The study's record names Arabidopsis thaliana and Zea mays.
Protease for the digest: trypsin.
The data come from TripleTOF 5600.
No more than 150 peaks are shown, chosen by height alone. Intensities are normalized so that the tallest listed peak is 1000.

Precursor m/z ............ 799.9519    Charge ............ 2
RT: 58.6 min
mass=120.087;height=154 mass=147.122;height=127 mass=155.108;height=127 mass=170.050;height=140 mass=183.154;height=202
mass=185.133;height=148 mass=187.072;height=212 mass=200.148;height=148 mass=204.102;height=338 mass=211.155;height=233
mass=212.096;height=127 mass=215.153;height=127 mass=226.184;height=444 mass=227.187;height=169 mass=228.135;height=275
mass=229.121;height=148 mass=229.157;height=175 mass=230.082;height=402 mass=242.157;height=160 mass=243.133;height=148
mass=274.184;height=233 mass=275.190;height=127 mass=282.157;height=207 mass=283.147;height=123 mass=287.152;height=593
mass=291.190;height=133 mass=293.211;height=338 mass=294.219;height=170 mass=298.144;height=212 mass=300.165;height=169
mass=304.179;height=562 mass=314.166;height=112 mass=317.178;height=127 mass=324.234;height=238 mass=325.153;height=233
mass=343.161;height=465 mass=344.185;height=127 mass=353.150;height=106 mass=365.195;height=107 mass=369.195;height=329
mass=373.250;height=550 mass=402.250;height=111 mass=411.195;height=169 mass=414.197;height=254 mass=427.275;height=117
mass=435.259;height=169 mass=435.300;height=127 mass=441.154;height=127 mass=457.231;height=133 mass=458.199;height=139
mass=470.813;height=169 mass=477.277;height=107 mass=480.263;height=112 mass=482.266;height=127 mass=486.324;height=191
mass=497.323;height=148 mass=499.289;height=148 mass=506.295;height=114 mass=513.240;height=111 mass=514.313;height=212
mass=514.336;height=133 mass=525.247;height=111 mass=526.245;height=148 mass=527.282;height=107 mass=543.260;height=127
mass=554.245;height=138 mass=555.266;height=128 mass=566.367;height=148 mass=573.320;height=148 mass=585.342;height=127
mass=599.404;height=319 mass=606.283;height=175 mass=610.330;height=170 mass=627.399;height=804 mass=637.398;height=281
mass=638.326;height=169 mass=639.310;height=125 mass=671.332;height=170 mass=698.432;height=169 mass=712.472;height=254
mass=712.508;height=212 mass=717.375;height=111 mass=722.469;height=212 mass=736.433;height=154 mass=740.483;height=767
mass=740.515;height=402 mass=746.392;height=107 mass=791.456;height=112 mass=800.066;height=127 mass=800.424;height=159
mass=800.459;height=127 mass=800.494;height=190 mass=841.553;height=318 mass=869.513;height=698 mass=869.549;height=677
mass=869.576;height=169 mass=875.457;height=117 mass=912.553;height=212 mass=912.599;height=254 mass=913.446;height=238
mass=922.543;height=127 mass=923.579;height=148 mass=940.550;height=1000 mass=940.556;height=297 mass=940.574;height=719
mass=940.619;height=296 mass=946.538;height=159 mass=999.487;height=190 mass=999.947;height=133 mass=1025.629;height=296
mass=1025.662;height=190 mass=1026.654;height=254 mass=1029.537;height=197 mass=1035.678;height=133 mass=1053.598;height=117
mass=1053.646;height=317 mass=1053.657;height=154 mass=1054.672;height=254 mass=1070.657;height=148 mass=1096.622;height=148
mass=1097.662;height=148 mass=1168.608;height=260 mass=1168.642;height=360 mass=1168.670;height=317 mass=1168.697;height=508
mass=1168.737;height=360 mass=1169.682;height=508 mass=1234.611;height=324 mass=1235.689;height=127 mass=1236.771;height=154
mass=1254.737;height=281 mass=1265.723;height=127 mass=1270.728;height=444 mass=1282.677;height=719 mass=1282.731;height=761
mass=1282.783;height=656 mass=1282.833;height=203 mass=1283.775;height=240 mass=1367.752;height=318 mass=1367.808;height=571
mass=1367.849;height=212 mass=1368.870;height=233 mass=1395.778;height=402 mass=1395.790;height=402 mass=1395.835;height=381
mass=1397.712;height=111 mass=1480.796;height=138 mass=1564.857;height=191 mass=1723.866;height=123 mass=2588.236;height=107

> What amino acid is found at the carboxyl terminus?
A, that is, alanine.

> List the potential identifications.
FRPILLEALDNLNA (prob. 99%)

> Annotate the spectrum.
[(187.072, "y2-NH3"), (204.102, "y2"), (287.152, "b2-NH3"), (300.165, "y3-NH3"), (304.179, "b2"), (314.166, "int(LEA)"), (317.178, "y3"), (343.161, "int(LDN)"), (414.197, "y4-NH3"), (435.259, "b7++"), (486.324, "a4"), (514.313, "b4"), (599.404, "a5"), (627.399, "b5"), (637.398, "int(PILLEA)"), (722.469, "b6-H2O"), (740.483, "b6"), (791.456, "p-NH3++"), (869.513, "b7"), (912.553, "a8"), (922.543, "b8-H2O"), (940.556, "b8"), (1025.662, "a9"), (1053.646, "b9"), (1168.670, "b10"), (1265.723, "b11-NH3"), (1282.731, "b11"), (1367.808, "a12"), (1395.790, "b12")]

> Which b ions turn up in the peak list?
b2, b4, b5, b6, b7, b8, b9, b10, b11 and b12.

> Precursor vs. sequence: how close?
The error is +4.0 ppm relative to the theoretical m/z of 799.9487.

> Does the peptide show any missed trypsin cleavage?
No site was missed.

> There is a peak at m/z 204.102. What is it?
The ion at m/z 204.102 is y2, corresponding to the last 2 residues (NA), charge 1+.